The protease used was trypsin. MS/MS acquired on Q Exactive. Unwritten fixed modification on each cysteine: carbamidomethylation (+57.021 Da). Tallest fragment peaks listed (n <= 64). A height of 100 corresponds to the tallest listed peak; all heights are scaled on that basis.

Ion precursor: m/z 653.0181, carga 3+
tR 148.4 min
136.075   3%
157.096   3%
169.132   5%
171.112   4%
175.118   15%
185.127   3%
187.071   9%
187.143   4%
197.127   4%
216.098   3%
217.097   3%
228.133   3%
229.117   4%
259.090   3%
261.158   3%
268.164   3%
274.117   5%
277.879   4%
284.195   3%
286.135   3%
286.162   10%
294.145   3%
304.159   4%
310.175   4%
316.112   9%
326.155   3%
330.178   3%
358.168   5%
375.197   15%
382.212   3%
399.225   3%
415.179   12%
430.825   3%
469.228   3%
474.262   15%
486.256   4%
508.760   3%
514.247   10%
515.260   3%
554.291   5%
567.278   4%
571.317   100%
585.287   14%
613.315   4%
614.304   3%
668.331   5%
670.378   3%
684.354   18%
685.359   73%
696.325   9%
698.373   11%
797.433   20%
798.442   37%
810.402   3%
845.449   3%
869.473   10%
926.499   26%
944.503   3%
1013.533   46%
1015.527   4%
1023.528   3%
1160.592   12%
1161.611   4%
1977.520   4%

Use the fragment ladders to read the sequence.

The precursor ion (m/z 653.0181, charge 3+) has a neutral mass of 1956.032 Da.

y ions: C-terminus first, starting mass water plus a proton (19.018):
y1 175.118: +156.100 = R
y2 304.159: +129.041 = E
y3 375.197: +71.038 = A
y4 474.262: +99.065 = V
y5 571.317: +97.055 = P
y6 685.359: +114.042 = N
y7 798.442: +113.083 = L/I
y8 869.473: +71.031 = A
y9 926.499: +57.026 = G
y10 1013.533: +87.034 = S
y11 1160.592: +147.059 = F
The whole peptide (MH+) lies 796.45 above the last y ion, matching an unresolved gap

b series, reading in from the N-terminus, initial value a proton (1.007):
b? 157.096: +156.089 = tentatively R, or G + V, order unknown
b? 286.135: +129.039 = E
b? 415.179: +129.044 = E
b? 514.247: +99.068 = V
b? 613.315: +99.068 = V
b? 684.354: +71.039 = A
b? 797.433: +113.079 = L/I
b? 944.503: +147.070 = F

That gives <gap 156.089>EEVVALFSGALNPVAER; these steps do not settle the rest. Any L could be I.

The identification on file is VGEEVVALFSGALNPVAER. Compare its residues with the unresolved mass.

Gap 156.089 -> VG (156.090)
Total: 1956.032 Da calculated, 1956.032 Da from the precursor.

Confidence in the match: firm
Peak annotations: y5 at 571.317 | y6 at 685.359 | y10 at 1013.533 | y7 at 798.442 | y9 at 926.499 | b8 at 797.433 | b7 at 684.354 | y4 at 474.262 | y1 at 175.118 | y3 at 375.197 | b4 at 415.179 | y11 at 1160.592 | b5 at 514.247 | y8 at 869.473 | y5^2 at 286.162 | internal-GE at 187.071 | internal-GEE at 316.112 | y5-17 at 554.291 | internal-PV-28 at 169.132 | y3-17 at 358.168 | y6-17 at 668.331 | a5 at 486.256 | y2 at 304.159 | internal-VA at 171.112 | internal-EV at 229.117 | b6 at 613.315 | internal-PV at 197.127 | internal-EE at 259.090 | b9 at 944.503 | internal-SGA at 216.098 | b2 at 157.096 | internal-LN at 228.133 | internal-VAL at 284.195 | internal-AL at 185.127 | internal-LF at 261.158 | b3 at 286.135 | internal-PVA at 268.164